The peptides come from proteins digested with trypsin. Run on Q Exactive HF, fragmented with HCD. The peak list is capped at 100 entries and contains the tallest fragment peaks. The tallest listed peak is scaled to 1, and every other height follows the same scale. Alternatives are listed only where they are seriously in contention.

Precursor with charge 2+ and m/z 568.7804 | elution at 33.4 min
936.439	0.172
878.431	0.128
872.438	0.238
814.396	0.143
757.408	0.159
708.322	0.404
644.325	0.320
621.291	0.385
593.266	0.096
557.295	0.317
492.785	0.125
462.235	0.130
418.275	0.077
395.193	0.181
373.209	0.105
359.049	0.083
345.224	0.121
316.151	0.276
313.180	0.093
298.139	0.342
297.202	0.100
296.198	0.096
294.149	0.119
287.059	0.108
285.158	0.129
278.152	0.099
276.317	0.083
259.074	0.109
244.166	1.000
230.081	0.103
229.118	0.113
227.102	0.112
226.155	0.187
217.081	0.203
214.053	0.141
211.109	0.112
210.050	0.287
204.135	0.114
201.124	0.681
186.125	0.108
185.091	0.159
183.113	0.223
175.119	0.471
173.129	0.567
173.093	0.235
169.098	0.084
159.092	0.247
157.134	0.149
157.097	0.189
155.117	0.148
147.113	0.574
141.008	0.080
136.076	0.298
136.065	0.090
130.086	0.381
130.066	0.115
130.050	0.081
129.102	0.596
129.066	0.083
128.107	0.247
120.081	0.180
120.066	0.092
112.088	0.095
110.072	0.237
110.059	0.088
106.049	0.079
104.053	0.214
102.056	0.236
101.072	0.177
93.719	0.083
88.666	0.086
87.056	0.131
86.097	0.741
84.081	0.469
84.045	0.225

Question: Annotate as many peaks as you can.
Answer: 147.113 (y1 +K) | 294.149 (y2 +M(+15.99)) | 395.193 (y3 +T) | 621.291 (y5 +PE) | 708.322 (y6 +S) | 936.439 (y8 +DI) | 201.124 (b2 +VT) | 316.151 (b3 +D) | 129.102 (y1-18) | 130.086 (y1-17) | 557.295 (y5-64) | 644.325 (y6-64) | 757.408 (y7-64) | 872.438 (y8-64) | 183.113 (b2-18) | 298.139 (b3-18) | 173.129 (a2) | 84.045 (imm E-18) | 84.081 (imm K-17) | 86.097 (imm L/I) | 102.056 (imm E) | 104.053 (imm M)

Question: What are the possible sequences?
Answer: VTDISPETM(+15.99)K
Posterior probability: 99%

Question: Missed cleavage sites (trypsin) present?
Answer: No, none.

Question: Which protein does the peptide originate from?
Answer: Insulin-degrading enzyme (CELE_F44E7.4, O16249, Caenorhabditis elegans), residues 525 to 534.